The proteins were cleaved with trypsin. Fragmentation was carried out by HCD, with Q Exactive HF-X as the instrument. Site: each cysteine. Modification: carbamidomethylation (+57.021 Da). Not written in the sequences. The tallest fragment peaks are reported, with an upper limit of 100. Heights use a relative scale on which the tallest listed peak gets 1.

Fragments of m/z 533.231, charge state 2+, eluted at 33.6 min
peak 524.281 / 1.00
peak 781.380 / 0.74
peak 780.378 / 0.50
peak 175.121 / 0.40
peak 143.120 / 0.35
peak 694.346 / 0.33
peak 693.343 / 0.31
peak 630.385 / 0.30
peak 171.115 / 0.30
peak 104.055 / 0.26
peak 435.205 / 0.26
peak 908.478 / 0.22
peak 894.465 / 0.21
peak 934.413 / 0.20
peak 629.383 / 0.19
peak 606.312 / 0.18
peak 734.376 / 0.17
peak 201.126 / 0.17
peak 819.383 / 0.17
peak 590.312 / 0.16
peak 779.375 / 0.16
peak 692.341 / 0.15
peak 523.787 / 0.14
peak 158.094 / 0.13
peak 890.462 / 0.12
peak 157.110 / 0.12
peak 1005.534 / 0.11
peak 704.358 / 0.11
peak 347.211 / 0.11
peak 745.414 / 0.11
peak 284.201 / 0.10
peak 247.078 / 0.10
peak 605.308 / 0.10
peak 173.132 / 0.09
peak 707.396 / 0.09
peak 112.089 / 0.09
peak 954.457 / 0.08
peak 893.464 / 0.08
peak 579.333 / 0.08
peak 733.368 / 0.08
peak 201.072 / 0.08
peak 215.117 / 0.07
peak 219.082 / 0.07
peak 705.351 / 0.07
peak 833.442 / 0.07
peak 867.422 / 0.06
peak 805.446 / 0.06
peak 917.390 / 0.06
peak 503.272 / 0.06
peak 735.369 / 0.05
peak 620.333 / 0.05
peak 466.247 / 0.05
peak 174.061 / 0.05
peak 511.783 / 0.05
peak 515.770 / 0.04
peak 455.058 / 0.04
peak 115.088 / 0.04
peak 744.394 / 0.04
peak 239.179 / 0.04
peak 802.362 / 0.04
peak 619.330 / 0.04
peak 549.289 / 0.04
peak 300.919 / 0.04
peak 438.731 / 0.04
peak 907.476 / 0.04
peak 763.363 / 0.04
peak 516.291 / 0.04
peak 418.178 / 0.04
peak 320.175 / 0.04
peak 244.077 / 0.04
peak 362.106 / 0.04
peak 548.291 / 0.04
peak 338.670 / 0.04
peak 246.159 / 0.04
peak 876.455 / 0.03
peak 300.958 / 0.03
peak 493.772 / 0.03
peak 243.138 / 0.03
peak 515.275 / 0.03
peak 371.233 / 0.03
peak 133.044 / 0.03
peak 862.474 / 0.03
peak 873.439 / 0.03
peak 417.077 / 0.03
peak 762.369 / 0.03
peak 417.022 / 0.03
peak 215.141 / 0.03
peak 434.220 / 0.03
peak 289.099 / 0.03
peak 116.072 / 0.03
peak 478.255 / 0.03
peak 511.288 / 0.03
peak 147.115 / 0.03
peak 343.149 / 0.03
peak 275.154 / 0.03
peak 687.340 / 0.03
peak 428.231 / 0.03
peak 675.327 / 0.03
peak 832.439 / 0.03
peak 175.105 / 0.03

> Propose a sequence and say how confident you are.
MDDNGWTAR
How sure: almost certain

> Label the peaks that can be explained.
175.121 = y1; 246.159 = y2; 347.211 = y3; 590.312 = y5; 704.358 = y6; 819.383 = y7; 934.413 = y8; 247.078 = b2; 362.106 = b3; 157.110 = y1-H2O; 158.094 = y1-NH3; 515.275 = y4-H2O; 802.362 = y7-NH3; 917.390 = y8-NH3; 219.082 = a2; 104.055 = immonium M; 112.089 = immonium R-NH3
Probable co-eluting peptide: RYDLANVGR (2+), giving 320.175 = b2; 435.205 = b3; 548.291 = b4; 619.330 = b5; 629.383 = y6; 733.368 = b6; 832.439 = b7; 907.476 = y8